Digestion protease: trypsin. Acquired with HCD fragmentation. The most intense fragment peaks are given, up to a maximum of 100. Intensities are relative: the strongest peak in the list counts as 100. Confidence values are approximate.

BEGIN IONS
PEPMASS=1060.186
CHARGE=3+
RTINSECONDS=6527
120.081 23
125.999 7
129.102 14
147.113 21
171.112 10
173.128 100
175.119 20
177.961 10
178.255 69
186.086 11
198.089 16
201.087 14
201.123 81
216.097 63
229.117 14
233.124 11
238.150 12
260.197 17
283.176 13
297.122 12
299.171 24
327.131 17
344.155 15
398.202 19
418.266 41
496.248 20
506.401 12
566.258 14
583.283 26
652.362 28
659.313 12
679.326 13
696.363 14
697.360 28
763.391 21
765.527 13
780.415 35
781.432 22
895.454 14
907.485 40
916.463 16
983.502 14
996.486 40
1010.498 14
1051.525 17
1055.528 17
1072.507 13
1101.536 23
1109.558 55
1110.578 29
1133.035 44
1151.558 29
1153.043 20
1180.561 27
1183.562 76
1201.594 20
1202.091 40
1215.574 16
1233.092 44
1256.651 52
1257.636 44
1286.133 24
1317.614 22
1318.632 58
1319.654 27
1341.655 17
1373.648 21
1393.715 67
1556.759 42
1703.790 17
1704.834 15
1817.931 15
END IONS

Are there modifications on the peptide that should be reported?
Yes. Modification entry: oxidation on M13.

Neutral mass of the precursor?
It comes to 3177.536 Da, via (m/z − 1.00728) × 3.

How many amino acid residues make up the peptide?
Peptide length = 28 residues.

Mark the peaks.
120.081  imm F
129.102  y1-H2O
147.113  y1
171.112  internal-GL
173.128  a2
186.086  internal-QG
198.089  internal-SQ-H2O
201.123  b2
216.097  internal-SQ
260.197  y2
283.176  y5^2
299.171  internal-QGL
344.155  internal-SQQ
398.202  b4-H2O
418.266  y4
583.283  b6-H2O
652.362  y6
696.363  b7-H2O
697.360  y12^2
763.391  y7-NH3
780.415  y7
895.454  y8
996.486  y9
1133.035  y19^2
1151.558  y20-CH4SO^2
1183.562  y20^2
1215.574  b12
1233.092  y21^2
1256.651  y11
1373.648  y24-NH3^2
1393.715  y12
1556.759  y13

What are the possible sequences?
SISQQGLVTGDEM[Oxidation]LFYHFLTDQSFGTLK
Certainty: 0.99

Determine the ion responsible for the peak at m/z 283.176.
The ion y5^2 accounts for m/z 283.176: the last 5 residues (FGTLK), charge 2+.

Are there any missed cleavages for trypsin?
None.